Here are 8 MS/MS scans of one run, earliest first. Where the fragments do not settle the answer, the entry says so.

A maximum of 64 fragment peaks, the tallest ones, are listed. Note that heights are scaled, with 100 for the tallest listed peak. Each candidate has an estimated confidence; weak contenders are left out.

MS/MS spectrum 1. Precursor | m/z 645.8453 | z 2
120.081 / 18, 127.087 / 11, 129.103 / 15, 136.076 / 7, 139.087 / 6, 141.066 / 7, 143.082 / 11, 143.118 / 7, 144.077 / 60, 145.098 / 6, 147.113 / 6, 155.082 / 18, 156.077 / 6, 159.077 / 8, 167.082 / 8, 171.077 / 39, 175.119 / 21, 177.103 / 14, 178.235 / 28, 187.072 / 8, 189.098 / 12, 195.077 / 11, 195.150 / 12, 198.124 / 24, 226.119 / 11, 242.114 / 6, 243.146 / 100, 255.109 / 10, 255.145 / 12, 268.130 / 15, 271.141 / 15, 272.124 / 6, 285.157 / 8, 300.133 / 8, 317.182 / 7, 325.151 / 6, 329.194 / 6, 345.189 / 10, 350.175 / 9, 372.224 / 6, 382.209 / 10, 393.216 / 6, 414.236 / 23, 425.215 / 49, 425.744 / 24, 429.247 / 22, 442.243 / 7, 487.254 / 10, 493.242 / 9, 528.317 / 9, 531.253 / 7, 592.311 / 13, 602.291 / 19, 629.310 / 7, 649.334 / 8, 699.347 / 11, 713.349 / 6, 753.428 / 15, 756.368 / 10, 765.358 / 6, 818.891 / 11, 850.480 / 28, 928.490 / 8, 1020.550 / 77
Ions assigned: no assignments
Top hit: none found

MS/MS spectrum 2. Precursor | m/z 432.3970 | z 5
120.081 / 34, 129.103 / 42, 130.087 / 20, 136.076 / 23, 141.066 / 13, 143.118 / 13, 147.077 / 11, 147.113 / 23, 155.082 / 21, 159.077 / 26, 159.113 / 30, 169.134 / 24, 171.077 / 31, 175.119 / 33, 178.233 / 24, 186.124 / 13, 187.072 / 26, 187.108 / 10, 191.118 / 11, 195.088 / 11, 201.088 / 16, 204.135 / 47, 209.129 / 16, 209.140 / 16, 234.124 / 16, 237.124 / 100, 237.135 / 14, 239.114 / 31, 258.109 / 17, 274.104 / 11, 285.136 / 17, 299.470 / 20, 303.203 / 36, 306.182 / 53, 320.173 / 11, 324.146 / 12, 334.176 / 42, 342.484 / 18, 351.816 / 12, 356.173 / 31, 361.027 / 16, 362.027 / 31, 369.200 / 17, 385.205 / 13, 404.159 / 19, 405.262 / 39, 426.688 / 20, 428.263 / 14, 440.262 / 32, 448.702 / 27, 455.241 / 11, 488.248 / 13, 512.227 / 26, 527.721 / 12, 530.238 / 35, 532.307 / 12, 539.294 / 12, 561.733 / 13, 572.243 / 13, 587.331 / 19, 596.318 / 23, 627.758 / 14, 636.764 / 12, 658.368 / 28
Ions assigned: 147.113 -> y1; 204.135 -> y2; 303.203 -> y3; 440.262 -> y4; 587.331 -> y5; 658.368 -> y6; 636.764 -> y12²⁺; 239.114 -> b2; 530.238 -> b5; 129.103 -> y1-H2O; 130.087 -> y1-NH3; 186.124 -> y2-H2O; 187.108 -> y2-NH3; 385.205 -> y7-H2O²⁺; 627.758 -> y12-H2O²⁺; 512.227 -> b5-H2O; 561.733 -> b11-H2O²⁺; 258.109 -> internal GEA; 274.104 -> internal SGE; 356.173 -> internal AFH; 455.241 -> internal AFHV; 120.081 -> imm(F)
Top hit: HTFSGVASVESSSGEAFHVGK with a calcium ion in place of two protons (+37.947 Da) (unlocalised)
ID confidence: 40%
Close rivals: -

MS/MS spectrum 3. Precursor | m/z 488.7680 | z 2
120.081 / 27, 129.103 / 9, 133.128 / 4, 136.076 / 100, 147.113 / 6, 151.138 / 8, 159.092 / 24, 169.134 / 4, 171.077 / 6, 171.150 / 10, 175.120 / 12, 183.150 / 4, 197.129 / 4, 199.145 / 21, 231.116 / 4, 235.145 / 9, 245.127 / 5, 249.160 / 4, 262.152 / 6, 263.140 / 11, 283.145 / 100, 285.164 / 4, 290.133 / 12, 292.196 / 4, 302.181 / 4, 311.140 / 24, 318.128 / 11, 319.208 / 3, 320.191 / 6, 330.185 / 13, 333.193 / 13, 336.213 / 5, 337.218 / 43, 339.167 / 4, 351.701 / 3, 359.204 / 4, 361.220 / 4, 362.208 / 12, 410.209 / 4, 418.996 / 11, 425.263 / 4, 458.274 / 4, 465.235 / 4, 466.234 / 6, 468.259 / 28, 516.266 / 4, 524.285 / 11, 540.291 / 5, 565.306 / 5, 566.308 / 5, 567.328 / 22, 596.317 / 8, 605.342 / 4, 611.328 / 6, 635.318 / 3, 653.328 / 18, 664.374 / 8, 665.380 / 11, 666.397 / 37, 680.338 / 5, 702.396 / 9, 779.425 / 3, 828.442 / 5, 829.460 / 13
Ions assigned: 151.138 -> y1; 337.218 -> y2; 468.259 -> y3; 567.328 -> y4; 666.397 -> y5; 829.460 -> y6; 311.140 -> b2; 410.209 -> b3; 133.128 -> y1-H2O; 319.208 -> y2-H2O; 320.191 -> y2-NH3; 283.145 -> a2; 171.150 -> internal VV-CO; 199.145 -> internal VV; 231.116 -> internal VM; 235.145 -> internal YV-CO; 263.140 -> internal YV; 290.133 -> internal MW-CO; 318.128 -> internal MW; 330.185 -> internal VVM; 362.208 -> internal YVV; 516.266 -> internal VVMW; 120.081 -> imm(F); 136.076 -> imm(Y); 159.092 -> imm(W)
Top hit: FYVVMWK(+4)
ID confidence: 99%
Close rivals: -

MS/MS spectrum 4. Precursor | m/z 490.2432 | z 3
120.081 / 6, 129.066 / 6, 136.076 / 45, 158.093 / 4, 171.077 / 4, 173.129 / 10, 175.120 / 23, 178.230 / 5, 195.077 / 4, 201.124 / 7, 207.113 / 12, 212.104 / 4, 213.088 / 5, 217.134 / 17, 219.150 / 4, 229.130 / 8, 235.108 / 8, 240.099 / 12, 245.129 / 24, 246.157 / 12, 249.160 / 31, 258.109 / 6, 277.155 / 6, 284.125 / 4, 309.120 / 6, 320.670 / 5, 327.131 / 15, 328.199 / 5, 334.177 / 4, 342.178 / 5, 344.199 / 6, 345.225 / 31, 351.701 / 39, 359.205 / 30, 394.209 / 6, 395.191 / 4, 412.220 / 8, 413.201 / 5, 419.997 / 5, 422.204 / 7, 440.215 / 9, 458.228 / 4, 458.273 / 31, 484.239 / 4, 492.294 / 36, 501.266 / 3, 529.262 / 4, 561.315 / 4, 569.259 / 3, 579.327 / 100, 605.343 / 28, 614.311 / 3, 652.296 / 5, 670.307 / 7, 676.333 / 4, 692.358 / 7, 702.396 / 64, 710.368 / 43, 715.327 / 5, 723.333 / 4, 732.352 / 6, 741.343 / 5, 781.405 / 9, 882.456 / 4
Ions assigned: 175.120 -> y1; 246.157 -> y2; 345.225 -> y3; 492.294 -> y4; 579.327 -> y5; 710.368 -> y6; 781.405 -> y7; 882.456 -> y8; 258.109 -> b2; 458.228 -> b4; 158.093 -> y1-NH3; 229.130 -> y2-NH3; 328.199 -> y3-NH3; 561.315 -> y5-H2O; 692.358 -> y6-H2O; 240.099 -> b2-H2O; 327.131 -> b3-H2O; 440.215 -> b4-H2O; 569.259 -> b5-H2O; 670.307 -> b6-H2O; 741.343 -> b7-H2O; 484.239 -> parent-H2O³⁺; 173.129 -> internal SL-CO; 201.124 -> internal SL; 207.113 -> internal SF-CO; 235.108 -> internal SF; 334.177 -> internal SFV; 120.081 -> imm(F)
Top hit: Q(deam)QSLETAMSFVAR
ID confidence: 70%
Close rivals: QQ(deam)SLETAMSFVAR, 30%

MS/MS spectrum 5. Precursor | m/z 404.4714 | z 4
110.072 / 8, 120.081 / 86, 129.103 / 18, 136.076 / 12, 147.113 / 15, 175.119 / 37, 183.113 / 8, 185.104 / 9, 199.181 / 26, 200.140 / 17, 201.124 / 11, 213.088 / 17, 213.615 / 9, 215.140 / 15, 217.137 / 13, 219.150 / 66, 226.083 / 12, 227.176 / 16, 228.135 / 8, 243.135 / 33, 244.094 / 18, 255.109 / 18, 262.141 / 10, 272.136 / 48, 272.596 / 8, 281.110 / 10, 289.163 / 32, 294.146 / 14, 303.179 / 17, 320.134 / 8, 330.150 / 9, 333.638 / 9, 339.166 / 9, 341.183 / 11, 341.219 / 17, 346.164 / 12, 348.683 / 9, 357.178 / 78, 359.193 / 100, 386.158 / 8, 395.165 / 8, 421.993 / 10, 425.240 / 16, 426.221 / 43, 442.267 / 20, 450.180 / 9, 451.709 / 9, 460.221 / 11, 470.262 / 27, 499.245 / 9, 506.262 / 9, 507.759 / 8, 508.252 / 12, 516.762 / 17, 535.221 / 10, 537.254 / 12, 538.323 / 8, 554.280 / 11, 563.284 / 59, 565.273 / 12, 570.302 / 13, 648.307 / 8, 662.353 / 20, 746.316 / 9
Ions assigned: 175.119 -> y1; 289.163 -> y2; 426.221 -> y3; 213.615 -> y3²⁺; 554.280 -> y4; 460.221 -> y7²⁺; 516.762 -> y8²⁺; 243.135 -> b2; 357.178 -> b3; 470.262 -> b4; 272.136 -> y2-NH3; 537.254 -> y4-NH3; 395.165 -> y6-NH3²⁺; 451.709 -> y7-NH3²⁺; 507.759 -> y8-H2O²⁺; 508.252 -> y8-NH3²⁺; 339.166 -> b3-H2O; 215.140 -> a2; 442.267 -> a4; 341.219 -> internal NLL; 110.072 -> imm(H)
Top hit: LENLLLLDLQHNR with an aluminium ion in place of three protons (+23.958 Da) (unlocalised)
ID confidence: 90%
Close rivals: -

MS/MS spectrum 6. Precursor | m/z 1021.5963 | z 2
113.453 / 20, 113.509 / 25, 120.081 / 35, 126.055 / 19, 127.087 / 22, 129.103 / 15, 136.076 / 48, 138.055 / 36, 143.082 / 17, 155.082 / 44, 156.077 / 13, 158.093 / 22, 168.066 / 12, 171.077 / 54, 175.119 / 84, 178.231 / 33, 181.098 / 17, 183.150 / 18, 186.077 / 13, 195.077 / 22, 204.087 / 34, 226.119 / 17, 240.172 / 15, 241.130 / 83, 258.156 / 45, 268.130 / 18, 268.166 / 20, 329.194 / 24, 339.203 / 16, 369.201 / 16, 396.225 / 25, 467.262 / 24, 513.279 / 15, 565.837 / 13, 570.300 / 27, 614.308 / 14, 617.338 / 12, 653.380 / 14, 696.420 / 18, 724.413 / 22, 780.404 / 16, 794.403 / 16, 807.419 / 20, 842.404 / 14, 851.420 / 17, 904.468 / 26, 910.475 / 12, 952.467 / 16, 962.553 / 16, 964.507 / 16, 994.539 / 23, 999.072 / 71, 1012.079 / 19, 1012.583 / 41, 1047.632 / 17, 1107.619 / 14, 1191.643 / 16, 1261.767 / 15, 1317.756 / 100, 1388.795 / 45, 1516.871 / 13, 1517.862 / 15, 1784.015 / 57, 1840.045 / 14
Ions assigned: 175.119 -> y1; 617.338 -> y6; 780.404 -> y7; 994.539 -> y9; 1107.619 -> y10; 1317.756 -> y12; 1388.795 -> y13; 1784.015 -> y17; 258.156 -> b2; 653.380 -> b6; 724.413 -> b7; 1047.632 -> b10; 1261.767 -> b12; 158.093 -> y1-NH3; 513.279 -> y5-NH3; 241.130 -> b2-NH3; 565.837 -> b11-H2O²⁺; 696.420 -> a7; 1012.079 -> parent-H2O²⁺; 127.087 -> internal PG-CO; 155.082 -> internal PG; 268.166 -> internal PGL; 396.225 -> internal PGLQ; 467.262 -> internal PGLQA; 136.076 -> imm(Y); 1012.583 -> parent-H2O²⁺ iso1
Top hit: TRPGLQAPLLTLYSAQGVR with an M+1 precursor
ID confidence: 90%
Close rivals: -

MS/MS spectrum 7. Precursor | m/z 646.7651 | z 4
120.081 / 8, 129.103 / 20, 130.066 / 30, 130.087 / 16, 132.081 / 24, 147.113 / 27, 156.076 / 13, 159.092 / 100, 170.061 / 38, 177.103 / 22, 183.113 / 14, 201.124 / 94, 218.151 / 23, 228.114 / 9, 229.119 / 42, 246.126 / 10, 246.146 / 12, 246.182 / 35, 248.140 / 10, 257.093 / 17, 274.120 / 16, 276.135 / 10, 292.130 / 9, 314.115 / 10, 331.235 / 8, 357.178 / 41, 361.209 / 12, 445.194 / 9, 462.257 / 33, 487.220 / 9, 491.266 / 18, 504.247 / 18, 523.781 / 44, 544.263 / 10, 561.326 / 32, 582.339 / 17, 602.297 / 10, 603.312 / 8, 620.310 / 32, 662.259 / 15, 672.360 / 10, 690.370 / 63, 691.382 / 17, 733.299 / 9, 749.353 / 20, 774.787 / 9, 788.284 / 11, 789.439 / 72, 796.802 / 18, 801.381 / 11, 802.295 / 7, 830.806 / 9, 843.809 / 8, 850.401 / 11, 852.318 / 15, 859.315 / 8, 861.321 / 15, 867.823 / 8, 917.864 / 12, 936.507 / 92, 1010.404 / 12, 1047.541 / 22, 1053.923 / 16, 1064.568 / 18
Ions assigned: 147.113 -> y1; 218.151 -> y2; 331.235 -> y3; 491.266 -> y4; 620.310 -> y5; 749.353 -> y6; 850.401 -> y7; 796.802 -> y13²⁺; 861.321 -> y14²⁺; 917.864 -> y15²⁺; 1010.404 -> y18²⁺; 1053.923 -> y19²⁺; 274.120 -> b2; 129.103 -> y1-H2O; 130.087 -> y1-NH3; 201.124 -> y2-NH3; 602.297 -> y5-H2O; 788.284 -> y13-NH3²⁺; 852.318 -> y14-H2O²⁺; 246.126 -> a2; 292.130 -> internal SGF; 120.081 -> imm(F); 159.092 -> imm(W)
Top hit: WSGFSGGAIEC(cam)ETAENTEEC(cam)IAK with a calcium ion in place of two protons (+37.947 Da) (unlocalised)
ID confidence: 90%
Close rivals: -

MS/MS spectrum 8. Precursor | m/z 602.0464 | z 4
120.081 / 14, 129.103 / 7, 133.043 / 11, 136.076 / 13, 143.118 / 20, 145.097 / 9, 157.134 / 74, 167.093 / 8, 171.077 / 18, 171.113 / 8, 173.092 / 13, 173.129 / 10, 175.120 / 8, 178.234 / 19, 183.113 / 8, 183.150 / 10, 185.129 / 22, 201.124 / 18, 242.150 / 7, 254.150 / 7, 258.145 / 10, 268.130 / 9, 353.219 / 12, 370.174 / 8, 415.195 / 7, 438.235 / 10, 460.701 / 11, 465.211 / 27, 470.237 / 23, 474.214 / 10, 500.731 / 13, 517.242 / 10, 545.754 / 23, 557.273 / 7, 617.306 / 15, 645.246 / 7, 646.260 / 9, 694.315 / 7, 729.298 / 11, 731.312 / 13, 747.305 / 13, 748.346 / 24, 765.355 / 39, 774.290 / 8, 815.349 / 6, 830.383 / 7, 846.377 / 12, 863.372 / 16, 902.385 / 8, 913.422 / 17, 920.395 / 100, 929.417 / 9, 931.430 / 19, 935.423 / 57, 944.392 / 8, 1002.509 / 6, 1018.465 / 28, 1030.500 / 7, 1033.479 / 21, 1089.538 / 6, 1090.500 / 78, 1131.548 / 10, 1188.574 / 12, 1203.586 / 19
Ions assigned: 470.237 -> y3; 617.306 -> y4; 748.346 -> y5; 863.372 -> y6; 920.395 -> y7; 460.701 -> y7²⁺; 1033.479 -> y8; 517.242 -> y8²⁺; 1090.500 -> y9; 545.754 -> y9²⁺; 1203.586 -> y10; 185.129 -> b2; 731.312 -> b6; 830.383 -> b7; 931.430 -> b8; 1030.500 -> b9; 1131.548 -> b10; 129.103 -> y1-H2O; 258.145 -> y2-H2O; 902.385 -> y7-H2O; 913.422 -> b8-H2O; 557.273 -> b10-H2O²⁺; 157.134 -> a2; 1002.509 -> a9; 143.118 -> internal IG-CO; 145.097 -> internal TA-CO; 171.113 -> internal IG; 173.092 -> internal TA; 173.129 -> internal VT-CO; 183.113 -> internal VT-H2O; 201.124 -> internal VT; 242.150 -> internal AIG; 120.081 -> imm(F); 133.043 -> imm(C(cam))
Top hit: ALC(cam)DRDVTVTAIGIGDMFH(cam)EK
ID confidence: 75%
Close rivals: -

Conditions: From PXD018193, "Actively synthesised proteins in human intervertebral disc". Sample organism: Homo sapiens. The sample: material: annulus fibrosus; clinical group: adolescent idiopathic scoliosis (young, non-degenerated); treatment: ex vivo explant culture with heavy arginine and lysine in hypoxia (1% oxygen); time: 7 days; medium: arginine- and lysine-free alpha-MEM with 10% dialysed FBS, Arg6 and Lys4. Enzyme: trypsin. Mass spectrometer Orbitrap Fusion Lumos, fragmentation HCD.